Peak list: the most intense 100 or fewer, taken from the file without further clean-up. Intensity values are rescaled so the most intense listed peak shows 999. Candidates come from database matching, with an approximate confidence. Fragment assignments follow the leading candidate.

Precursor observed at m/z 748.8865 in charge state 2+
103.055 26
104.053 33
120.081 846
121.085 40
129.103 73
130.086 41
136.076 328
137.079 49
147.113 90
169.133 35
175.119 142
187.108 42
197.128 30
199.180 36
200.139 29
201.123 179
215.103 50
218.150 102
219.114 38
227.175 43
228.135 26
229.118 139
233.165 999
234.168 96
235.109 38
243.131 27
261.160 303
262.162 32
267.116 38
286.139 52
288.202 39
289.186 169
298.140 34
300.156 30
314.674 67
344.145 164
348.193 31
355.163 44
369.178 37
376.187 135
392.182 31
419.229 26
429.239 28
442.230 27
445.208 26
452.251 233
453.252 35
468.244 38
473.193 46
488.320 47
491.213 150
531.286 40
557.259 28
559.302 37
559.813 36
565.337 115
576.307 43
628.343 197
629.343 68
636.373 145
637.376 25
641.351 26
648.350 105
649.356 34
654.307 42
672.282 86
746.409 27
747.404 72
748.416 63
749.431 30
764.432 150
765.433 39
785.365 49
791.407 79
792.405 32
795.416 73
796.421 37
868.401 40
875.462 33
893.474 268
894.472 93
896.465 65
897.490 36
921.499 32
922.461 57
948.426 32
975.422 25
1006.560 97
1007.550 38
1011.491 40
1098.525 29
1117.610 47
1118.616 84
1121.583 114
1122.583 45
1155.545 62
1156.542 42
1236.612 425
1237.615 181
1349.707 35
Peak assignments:
147.113 y1
218.150 y2
289.186 y3
452.251 y4
565.337 y5
636.373 y6
764.432 y7
893.474 y8
1006.560 y9
1121.583 y10
1236.612 y11
1349.707 y12
261.160 b2
376.187 b3
491.213 b4
129.103 y1-H2O
130.086 y1-NH3
200.139 y2-H2O
201.123 y2-NH3
875.462 y8-H2O
233.165 a2
348.193 a3
229.118 internal LD
235.109 internal YA
344.145 internal LDD
419.229 internal ALYA
442.230 internal LEQA
120.081 imm. F
136.076 imm. Y
121.085 imm. F iso1
137.079 imm. Y iso1
234.168 a2 iso1
262.162 b2 iso1
453.252 y4 iso1
637.376 y6 iso1
765.433 y7 iso1
894.472 y8 iso1
1122.583 y10 iso1
1237.615 y11 iso1
Proposed sequence: FLDDLEQALYAAK
Match confidence: 99%
Mods: none
Calculated monoisotopic mass: 1495.7559 Da
Matched intensity: 68%
Taxon: Psylliodes chrysocephalus
Precursor neutral mass: 1495.758 Da

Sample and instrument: Derived from Psylliodes chrysocephalus. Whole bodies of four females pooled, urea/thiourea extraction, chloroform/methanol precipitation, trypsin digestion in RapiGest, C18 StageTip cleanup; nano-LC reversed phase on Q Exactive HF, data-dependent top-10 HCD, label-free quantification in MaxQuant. Experimental condition: material: whole body, adult females (pool of 4). The protein sample was treated with trypsin for digestion. Acquired with HCD fragmentation.